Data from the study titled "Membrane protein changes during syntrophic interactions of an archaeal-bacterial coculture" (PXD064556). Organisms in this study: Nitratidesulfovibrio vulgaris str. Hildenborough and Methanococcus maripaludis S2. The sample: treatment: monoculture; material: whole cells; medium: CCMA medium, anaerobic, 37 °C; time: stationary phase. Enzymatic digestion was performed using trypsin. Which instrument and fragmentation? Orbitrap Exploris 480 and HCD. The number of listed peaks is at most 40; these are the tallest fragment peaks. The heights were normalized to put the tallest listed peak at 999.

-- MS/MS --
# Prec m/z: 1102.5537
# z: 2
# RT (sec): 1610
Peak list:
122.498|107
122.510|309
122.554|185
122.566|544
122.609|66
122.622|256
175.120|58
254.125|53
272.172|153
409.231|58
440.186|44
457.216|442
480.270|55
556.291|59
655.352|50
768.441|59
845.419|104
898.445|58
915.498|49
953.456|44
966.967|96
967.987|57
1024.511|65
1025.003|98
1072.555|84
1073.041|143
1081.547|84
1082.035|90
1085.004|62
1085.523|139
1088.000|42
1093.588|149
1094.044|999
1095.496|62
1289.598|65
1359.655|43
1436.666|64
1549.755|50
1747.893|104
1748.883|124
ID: NRADVVLFWGSNPMHAHPR (confident, 99%)
Modifications: none | Chemical formula: C98H146N32O25S | Calculated monoisotopic mass: 2203.0858 Da | Error: +3.2 ppm | Share of listed intensity explained: 54% | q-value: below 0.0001 | Observed mass: 2203.093 Da
Peaks accounted for: 175.120 [y1], 254.125 [b2-NH3], 272.172 [y2], 409.231 [y3], 440.186 [b4-NH3], 457.216 [b4], 480.270 [y4], 556.291 [b5], 655.352 [b6], 768.441 [b7], 845.419 [y7], 898.445 [b16++], 915.498 [b8], 966.967 [b17++], 1085.523 [y10-H2O], 1094.044 [precursor-NH3++], 1289.598 [y11], 1436.666 [y12], 1549.755 [y13], 1747.893 [y15], 1748.883 [y15 13C]